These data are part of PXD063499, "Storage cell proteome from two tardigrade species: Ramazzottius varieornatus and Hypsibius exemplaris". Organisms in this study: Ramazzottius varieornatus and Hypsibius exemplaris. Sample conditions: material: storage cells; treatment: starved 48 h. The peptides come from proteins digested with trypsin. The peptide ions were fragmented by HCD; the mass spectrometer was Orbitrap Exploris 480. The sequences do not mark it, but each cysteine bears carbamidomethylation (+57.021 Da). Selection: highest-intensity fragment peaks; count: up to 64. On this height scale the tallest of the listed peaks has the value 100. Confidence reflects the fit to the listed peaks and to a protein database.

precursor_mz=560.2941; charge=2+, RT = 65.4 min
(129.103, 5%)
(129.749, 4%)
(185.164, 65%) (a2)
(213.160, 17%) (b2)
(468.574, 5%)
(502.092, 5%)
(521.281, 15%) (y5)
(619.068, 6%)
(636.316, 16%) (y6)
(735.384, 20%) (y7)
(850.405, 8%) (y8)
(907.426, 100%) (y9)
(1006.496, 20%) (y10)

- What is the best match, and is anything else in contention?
  IVGDVDFAGAR - firm, 99%

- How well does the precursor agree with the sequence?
  Theory gives m/z 560.2933; the error is then +1.4 ppm.